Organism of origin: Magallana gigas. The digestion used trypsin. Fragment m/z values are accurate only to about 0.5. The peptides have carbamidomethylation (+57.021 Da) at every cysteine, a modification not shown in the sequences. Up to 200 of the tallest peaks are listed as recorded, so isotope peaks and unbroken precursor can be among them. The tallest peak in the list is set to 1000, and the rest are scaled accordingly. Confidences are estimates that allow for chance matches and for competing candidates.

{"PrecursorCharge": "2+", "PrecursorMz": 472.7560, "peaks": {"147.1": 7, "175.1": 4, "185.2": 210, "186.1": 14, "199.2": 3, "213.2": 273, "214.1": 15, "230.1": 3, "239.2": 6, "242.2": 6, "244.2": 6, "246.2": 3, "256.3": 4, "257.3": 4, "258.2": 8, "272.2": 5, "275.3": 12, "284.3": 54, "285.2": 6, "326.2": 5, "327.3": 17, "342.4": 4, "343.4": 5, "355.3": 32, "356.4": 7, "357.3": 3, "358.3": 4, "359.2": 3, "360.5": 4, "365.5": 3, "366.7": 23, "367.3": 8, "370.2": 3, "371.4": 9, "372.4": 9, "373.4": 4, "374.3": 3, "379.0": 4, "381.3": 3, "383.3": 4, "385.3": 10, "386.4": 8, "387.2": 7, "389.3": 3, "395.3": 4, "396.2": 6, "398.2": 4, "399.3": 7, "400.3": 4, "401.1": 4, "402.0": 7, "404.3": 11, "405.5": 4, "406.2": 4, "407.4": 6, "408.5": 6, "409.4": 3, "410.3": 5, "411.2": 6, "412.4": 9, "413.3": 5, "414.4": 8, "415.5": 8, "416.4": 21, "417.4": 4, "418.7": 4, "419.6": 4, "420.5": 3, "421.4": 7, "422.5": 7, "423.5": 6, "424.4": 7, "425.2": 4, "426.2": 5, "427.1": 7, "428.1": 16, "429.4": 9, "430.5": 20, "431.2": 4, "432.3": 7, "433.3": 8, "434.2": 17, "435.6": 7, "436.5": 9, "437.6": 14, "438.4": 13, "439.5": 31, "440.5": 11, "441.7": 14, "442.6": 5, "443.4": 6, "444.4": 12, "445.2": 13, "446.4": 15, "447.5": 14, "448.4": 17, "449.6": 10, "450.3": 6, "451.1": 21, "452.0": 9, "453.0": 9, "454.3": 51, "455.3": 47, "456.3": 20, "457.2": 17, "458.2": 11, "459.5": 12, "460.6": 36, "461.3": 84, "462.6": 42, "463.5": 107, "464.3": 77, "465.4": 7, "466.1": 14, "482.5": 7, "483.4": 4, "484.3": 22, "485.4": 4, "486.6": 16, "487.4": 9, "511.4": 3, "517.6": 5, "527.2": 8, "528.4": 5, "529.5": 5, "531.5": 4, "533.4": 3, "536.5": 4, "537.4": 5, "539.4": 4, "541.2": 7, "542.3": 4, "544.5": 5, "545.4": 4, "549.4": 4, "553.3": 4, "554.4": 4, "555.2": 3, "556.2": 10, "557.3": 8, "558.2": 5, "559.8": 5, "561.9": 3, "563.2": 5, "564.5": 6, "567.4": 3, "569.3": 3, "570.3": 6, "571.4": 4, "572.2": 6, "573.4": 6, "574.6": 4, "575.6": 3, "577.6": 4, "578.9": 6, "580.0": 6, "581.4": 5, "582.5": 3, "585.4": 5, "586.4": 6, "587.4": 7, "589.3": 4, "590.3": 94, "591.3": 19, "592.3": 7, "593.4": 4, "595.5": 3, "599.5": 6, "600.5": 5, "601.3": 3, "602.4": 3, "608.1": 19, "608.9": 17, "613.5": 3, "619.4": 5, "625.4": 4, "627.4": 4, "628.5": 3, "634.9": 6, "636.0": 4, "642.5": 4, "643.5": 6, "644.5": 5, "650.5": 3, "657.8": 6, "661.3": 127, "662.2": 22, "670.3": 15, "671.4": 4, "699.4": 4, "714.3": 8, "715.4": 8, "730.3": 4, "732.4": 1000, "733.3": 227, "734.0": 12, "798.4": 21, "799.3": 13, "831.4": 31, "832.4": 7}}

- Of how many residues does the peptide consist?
  Its length is 9 residues.

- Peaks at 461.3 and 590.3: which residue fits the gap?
  Peak-to-peak difference 129.0; matches glutamate (E), residue mass 129.0.

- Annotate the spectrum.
  185.2 (a2) | 213.2 (b2) | 284.3 (b3) | 355.3 (b4) | 356.4 (b4 13C) | 366.7 (y7^2) | 416.4 (y8^2) | 461.3 (y4) | 463.5 (prec-H2O^2) | 484.3 (b5) | 485.4 (b5 13C) | 590.3 (y5) | 591.3 (y5 13C) | 661.3 (y6) | 662.2 (y6 13C) | 732.4 (y7) | 733.3 (y7 13C) | 798.4 (b8) | 799.3 (b8 13C) | 831.4 (y8) | 832.4 (y8 13C)

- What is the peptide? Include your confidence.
  IVAAEGEQK
Certainty: 95%
Competing matches: VIAAEGEQK, probability 5%
More than one sequence is compatible with the scan.

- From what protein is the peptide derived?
  Mechanosensory protein 2 (CGI_10014243, K1Q525), residues 195 to 203; the same sequence is also encoded elsewhere (other genes: 4).

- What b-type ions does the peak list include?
  b2, b3, b4, b5 and b8.

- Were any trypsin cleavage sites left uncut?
  None were missed.

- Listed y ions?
  y4, y5, y6, y7 and y8.